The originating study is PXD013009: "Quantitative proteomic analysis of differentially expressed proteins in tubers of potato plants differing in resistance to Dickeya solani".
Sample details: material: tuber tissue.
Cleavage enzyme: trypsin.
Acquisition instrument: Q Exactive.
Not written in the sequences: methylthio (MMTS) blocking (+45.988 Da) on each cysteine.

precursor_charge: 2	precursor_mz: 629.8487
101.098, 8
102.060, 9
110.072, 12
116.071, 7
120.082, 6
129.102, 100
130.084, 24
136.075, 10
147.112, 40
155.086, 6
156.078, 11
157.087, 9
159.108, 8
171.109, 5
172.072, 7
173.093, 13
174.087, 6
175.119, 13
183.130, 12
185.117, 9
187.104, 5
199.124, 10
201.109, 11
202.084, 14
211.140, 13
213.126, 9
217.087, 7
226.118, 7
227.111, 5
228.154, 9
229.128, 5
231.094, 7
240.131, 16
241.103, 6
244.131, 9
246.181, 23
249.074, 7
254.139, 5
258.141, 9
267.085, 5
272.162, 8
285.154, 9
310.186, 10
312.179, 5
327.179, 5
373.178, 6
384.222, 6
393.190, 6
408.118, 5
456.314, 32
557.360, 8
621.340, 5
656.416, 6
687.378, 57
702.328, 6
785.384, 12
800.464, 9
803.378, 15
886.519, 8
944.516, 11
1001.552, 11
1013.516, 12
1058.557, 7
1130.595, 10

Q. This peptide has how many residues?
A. Peptide length = 11 residues.

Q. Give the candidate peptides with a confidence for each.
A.
#1 KEDTEVTPLVK, probability 99%

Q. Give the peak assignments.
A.
129.102: y1-18
130.084: y1-17
147.112: y1
240.131: b2-18
246.181: y2
258.141: b2
393.190: b7-18^2
456.314: y4
557.360: y5
621.340: parent-17^2
702.328: b6
803.378: b7
886.519: y8
1001.552: y9
1013.516: b9
1130.595: y10
Likely co-fragmented peptide: NSNGSLPTSNIR (2+, m/z 630.32): y1 175.119, b2 202.084, y6 687.378, y7 800.464, y9 944.516, y10 1058.557